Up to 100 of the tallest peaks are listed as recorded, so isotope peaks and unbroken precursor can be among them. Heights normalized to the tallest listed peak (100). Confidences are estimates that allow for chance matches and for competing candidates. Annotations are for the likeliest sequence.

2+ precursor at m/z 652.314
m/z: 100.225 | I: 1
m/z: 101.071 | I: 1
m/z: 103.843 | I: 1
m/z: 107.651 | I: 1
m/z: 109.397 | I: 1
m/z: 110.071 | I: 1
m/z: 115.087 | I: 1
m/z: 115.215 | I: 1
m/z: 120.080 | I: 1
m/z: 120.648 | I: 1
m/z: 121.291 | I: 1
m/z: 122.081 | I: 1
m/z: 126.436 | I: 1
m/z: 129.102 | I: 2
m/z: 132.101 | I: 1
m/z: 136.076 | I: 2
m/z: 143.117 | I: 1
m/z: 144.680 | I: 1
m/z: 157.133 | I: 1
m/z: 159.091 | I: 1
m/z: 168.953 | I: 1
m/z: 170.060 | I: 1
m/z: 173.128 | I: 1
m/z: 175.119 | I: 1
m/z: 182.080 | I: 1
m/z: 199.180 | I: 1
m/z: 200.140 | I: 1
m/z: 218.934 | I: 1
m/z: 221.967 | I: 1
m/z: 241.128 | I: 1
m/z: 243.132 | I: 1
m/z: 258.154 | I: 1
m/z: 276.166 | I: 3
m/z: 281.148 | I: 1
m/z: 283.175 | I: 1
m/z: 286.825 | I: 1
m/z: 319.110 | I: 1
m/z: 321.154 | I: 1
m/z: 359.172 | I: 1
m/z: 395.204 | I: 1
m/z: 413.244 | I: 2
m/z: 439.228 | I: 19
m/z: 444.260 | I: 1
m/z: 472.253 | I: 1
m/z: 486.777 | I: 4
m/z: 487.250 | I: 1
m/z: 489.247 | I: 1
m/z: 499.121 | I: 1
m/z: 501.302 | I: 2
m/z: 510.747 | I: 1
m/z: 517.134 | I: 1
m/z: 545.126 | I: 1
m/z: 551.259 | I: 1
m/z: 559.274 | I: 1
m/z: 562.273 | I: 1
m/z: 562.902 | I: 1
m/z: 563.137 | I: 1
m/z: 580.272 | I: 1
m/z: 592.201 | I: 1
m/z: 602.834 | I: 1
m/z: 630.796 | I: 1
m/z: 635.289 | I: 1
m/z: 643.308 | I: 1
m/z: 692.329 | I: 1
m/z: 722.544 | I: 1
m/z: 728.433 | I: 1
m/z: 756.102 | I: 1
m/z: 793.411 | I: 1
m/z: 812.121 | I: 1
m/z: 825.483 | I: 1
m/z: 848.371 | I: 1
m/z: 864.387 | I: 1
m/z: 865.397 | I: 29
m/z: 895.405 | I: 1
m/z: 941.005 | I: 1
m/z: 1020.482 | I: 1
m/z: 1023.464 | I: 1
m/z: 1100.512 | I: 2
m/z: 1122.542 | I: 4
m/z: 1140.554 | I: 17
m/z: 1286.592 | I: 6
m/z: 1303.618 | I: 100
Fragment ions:
  182.08 y1 +Y
  439.23 y3 +TR
  864.39 y6 +FYD
  1020.48 y7 +R
  510.75 y7++
  559.27 y8++ +P
  865.40 b6
  1122.54 b8 +TR
  321.15 y2-NH3
  1100.51 y8-NH3
  848.37 b6-NH3
  643.31 parent-H2O++
  1303.62 parent
  120.08 imm F
  136.08 imm Y
  159.09 imm W
Candidate: WPRFYDTRY 0.90
Chemical formula: C63H82N16O15
Theoretical neutral mass: 1302.6146 Da
Backbone bonds with an ion: 5 of 8

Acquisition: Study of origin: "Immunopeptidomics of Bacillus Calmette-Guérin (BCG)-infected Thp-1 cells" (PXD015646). Sample conditions: organism: Homo sapiens infected with Mycobacterium bovis BCG; strain: THP-1; material: macrophage-like cells (PMA-differentiated); treatment: infection with BCG-GFP; extract: HLA class I-bound peptides (W6/32 immunoprecipitation); fraction: pooled odd HPLC fractions. Enzyme field: none; sample not digested. Instrument for these spectra: Orbitrap Fusion Lumos.